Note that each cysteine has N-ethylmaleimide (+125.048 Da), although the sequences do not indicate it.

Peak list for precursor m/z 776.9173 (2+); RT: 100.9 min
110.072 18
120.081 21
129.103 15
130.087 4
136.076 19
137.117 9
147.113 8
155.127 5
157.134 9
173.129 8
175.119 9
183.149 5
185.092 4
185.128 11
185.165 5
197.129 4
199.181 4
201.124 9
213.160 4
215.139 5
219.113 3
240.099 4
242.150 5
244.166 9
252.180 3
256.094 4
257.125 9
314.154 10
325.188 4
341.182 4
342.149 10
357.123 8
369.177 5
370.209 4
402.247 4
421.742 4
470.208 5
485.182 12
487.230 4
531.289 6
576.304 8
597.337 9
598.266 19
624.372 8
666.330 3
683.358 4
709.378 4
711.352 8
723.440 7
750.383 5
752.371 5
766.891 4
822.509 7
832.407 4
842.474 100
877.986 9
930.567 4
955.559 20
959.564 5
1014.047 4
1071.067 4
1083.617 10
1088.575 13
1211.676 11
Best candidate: ICQQLPTLEQVR
Estimated confidence: 99%
Formula: C67H113N19O21S
Monoisotopic mass: 1551.8079 Da
Precursor mass error: +7.8 ppm
Intensity explained: 43%
Cleavages seen: 7 of 11
Protein: Nicotinate phosphoribosyltransferase (Naprt, Q9VQX4)
Residues: 495-506
Species: Drosophila melanogaster
Precursor neutral mass: 1551.820 Da
Order taken from the database: I1-C2, P6-L8, Q10-V11
Identified fragments: 175.12 is y1 +R, 402.25 is y3 +QV, 531.29 is y4 +E, 842.47 is y7 +PTL, 421.74 is y7++, 955.56 is y8 +L, 1083.62 is y9 +Q, 1211.68 is y10 +Q, 342.15 is b2 +IC, 470.21 is b3 +Q, 598.27 is b4 +Q, 711.35 is b5 +L, 597.34 is y10-H2O++, 314.15 is a2, 683.36 is a5, 370.21 is internal QQL, 485.18 is internal CQQ

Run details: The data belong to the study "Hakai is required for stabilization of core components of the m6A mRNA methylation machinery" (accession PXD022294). Sample origin: Drosophila melanogaster. Sample details: strain: S2R+; material: cells; silac mix: Hakai knockdown (heavy) vs lacZ control knockdown (light), forward. Cleaved with trypsin. MS2 spectra: HCD, acquired on Q Exactive Plus.